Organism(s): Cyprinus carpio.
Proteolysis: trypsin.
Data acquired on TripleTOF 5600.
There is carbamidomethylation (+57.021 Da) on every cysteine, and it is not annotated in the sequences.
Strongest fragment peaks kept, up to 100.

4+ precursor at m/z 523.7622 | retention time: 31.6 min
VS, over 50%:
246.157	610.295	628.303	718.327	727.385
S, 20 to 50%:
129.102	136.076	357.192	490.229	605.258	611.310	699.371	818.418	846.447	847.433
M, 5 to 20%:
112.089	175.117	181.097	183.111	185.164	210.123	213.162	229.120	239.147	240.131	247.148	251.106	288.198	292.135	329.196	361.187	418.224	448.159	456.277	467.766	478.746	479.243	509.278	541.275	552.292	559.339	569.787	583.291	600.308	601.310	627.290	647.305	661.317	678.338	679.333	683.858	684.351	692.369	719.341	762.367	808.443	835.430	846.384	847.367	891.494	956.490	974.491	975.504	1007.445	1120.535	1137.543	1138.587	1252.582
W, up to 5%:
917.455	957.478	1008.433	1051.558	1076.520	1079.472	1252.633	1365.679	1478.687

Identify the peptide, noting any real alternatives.
RAEPSSVIDYQKIDEDAR
Reliability: confident

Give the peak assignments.
112.09 immonium R-NH3; 136.08 immonium Y; 175.12 y1; 181.10 y3^2; 185.16 VI-CO internal; 213.16 VI internal; 229.12 ID internal; 246.16 y2; 329.20 a3; 357.19 b3; 361.19 y3; 478.75 y8-H2O^2; 479.24 y8-NH3^2; 490.23 y4; 541.28 b5; 605.26 y5; 610.30 b6-H2O; 628.30 b6; 679.33 b12-NH3^2; 718.33 y6; 727.39 b7; 846.45 y7; 956.49 y8-H2O; 957.48 y8-NH3; 974.49 y8; 1120.54 y9-NH3; 1137.54 y9; 1252.58 y10; 1365.68 y11

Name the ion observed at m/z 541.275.
The peak at m/z 541.275 comes from b5, that is, the first 5 residues (RAEPS), charge 1+.

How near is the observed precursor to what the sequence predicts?
The mass error is -1.7 ppm, as the calculated m/z is 523.7631.